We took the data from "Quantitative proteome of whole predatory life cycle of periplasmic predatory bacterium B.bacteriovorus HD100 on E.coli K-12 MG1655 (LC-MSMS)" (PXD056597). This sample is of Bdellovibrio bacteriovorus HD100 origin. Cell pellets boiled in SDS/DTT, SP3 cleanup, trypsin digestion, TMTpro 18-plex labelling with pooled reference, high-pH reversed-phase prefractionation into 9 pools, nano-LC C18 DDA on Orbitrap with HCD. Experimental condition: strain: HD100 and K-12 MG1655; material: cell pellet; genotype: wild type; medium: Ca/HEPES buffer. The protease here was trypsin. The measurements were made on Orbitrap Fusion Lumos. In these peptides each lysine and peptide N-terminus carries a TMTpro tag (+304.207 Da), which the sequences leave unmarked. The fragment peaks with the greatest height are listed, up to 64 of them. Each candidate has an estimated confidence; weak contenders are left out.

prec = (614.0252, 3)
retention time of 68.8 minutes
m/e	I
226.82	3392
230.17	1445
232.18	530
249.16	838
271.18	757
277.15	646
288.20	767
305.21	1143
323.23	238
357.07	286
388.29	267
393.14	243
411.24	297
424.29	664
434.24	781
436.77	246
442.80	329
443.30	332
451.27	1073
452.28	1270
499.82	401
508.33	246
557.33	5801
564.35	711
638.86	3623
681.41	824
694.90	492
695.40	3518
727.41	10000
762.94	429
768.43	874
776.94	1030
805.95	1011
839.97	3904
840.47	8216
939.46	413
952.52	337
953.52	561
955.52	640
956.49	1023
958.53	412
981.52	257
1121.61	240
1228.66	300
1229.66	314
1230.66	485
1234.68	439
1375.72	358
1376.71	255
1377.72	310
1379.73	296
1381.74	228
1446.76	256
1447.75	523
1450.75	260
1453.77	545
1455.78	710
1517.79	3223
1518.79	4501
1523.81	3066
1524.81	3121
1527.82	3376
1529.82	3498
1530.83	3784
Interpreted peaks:
y2 +LR	288.20
y3 +Y	451.27
y4 +L	564.35
y5 +Y	727.41
y7 +ND	956.49
y8++ +K	694.90
b1 +F	452.28
b2++ +K	442.80
b3++ +N	499.82
b4++ +D	557.33
b5++ +Y	638.86
b6++ +L	695.40
b7++ +Y	776.94
y2-NH3	271.18
y3-NH3	434.24
y7-NH3	939.46
a1	424.29
NDY internal	393.14
intact tag	305.21
b2++ 13C	443.30
Peptide candidates:
1. FKNDYLYLR - firm, 99%
PTMs: only the fixed ones; Molecular formula: C75[13C]14H136N16[15N]4O21; Precursor neutral mass: 1839.054 Da; Stretches of unproven order: L8-R9